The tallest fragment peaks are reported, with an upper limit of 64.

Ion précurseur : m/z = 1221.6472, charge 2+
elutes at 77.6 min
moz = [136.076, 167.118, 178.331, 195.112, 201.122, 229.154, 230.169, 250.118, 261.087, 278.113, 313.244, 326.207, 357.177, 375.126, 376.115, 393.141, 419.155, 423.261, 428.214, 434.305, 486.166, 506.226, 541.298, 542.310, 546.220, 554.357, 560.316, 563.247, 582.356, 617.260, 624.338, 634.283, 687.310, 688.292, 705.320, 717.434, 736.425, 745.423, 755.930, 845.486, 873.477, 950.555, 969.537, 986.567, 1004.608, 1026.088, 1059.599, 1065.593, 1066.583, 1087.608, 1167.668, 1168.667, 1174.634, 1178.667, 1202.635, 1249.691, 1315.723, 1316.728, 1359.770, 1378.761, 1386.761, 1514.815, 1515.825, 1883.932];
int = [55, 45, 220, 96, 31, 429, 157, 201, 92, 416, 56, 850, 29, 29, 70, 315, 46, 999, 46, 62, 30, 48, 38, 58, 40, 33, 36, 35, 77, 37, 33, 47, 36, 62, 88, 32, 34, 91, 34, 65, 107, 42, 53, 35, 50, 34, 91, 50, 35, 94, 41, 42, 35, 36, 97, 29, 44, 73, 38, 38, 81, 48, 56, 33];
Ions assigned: 229.154 -> y2, 326.207 -> y3, 423.261 -> y4, 560.316 -> y5, 1004.608 -> y7, 1167.668 -> y8, 278.113 -> b2, 393.141 -> b3, 506.226 -> b4, 563.247 -> b5, 634.283 -> b6, 705.320 -> b7, 261.087 -> b2-NH3, 375.126 -> b3-H2O, 376.115 -> b3-NH3, 546.220 -> b5-NH3, 617.260 -> b6-NH3, 687.310 -> b7-H2O, 688.292 -> b7-NH3, 250.118 -> a2, 167.118 -> int. PP-CO, 195.112 -> int. PP, 357.177 -> int. DIGA, 582.356 -> int. SK[TMT6plex]H, 745.423 -> int. YSK[TMT6plex]H, 136.076 -> immonium Y, 230.169 -> tag ion, 1168.667 -> y8 isotope
Putative IDs:
* NYDIGAALDTIQYSK[TMT6plex]HPPPL (high)
Modifications: a TMT 6/10/11-plex tag on K15
Matched intensity: 70%
Neutral mass: 2441.280 Da

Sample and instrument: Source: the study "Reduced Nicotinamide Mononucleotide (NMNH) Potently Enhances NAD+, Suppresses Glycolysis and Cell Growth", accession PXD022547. The material is from Homo sapiens. The sample: material: cultured cells. For digestion, trypsin was used. Precursors were fragmented using HCD; instrument: Orbitrap Fusion Lumos.